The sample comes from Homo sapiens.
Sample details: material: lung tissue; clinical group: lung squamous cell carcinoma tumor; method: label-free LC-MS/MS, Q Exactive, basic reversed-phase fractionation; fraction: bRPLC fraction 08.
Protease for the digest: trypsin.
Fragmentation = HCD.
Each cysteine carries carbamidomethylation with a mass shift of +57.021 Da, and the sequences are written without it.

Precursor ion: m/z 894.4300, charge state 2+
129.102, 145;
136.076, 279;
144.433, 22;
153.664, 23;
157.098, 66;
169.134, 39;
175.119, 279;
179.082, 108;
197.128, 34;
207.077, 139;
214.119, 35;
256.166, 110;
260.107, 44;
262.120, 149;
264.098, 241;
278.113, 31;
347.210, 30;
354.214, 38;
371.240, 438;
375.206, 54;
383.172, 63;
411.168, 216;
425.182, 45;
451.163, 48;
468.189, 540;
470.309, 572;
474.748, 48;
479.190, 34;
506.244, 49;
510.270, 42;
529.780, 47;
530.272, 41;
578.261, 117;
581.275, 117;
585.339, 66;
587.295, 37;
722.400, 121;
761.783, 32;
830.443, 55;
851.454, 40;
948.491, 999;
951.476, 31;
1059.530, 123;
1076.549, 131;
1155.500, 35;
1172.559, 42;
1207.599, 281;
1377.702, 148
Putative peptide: [Carbamyl]-YGFGLMQPEHDVPVR - almost certain
Modified residues: carbamylation on the N-terminus
Formula: C80H118N22O23S
Precursor error: -0.4 ppm
Explained intensity: 86%
Species: Homo sapiens
Fragment matches:
m/z 175.119: y(1) +R
m/z 371.240: y(3) +PV
m/z 470.309: y(4) +V
m/z 585.339: y(5) +D
m/z 722.400: y(6) +H
m/z 948.491: y(8) +PE
m/z 474.748: y(8)^2+
m/z 1076.549: y(9) +Q
m/z 1207.599: y(10) +M
m/z 1377.702: y(12) +GL
m/z 207.077: b(1) +[Carbamyl]-Y
m/z 264.098: b(2) +G
m/z 411.168: b(3) +F
m/z 468.189: b(4) +G
m/z 581.275: b(5) +L
m/z 354.214: y(3)-NH3
m/z 1059.530: y(9)-NH3
m/z 529.780: y(9)-H2O^2+
m/z 530.272: y(9)-NH3^2+
m/z 179.082: a(1)
m/z 383.172: a(3)
m/z 169.134: int. VP-CO
m/z 197.128: int. VP
m/z 260.107: int. MQ
m/z 262.120: int. GFG
m/z 375.206: int. GFGL
m/z 479.190: int. PEHD
m/z 578.261: int. PEHDV
m/z 136.076: immonium Y